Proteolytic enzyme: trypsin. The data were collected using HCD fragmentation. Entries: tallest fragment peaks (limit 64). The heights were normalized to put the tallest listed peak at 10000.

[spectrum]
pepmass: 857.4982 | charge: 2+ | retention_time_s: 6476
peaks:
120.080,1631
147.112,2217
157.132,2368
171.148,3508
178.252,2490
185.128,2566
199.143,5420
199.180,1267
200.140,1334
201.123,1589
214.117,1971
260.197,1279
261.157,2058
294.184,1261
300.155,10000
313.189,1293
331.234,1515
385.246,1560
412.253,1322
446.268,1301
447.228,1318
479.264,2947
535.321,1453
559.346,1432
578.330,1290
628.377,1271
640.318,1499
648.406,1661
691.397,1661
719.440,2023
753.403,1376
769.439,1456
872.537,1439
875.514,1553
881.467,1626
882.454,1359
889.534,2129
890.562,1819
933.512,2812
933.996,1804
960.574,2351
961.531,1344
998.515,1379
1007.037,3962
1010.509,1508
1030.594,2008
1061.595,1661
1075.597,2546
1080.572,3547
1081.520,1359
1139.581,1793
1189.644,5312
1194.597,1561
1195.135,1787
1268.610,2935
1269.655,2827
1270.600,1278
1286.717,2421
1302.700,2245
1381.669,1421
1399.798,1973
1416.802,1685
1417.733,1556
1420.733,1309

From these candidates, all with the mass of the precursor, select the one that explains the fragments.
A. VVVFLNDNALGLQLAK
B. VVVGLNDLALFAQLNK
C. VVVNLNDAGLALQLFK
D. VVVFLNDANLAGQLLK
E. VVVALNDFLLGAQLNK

Choice C, VVVNLNDAGLALQLFK. Matched b and y ions: 4 for A, 4 for B, 13 for C, 4 for D and 4 for E.

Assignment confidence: very high, 99%
Fragment ions:
F immonium 120.080
y1+ 147.112
a2+ 171.148
b2+ 199.143
y2+ 294.184
b4+ 412.253
y4+ 535.321
y5+ 648.406
y6+ 719.440
y8-NH3+ 872.537
b9+ 882.454
y8+ 889.534
y9+ 960.574
y10+ 1075.597
y11+ 1189.644
y13+ 1416.802
Another precursor seems to contribute: IADLFFSQNHIQQGTSLLLDALK/3 at m/z 858.13, with b2+ 185.128, y2+ 260.197, b3+ 300.155, y3+ 331.234, y12+ 1286.717, y13+ 1399.798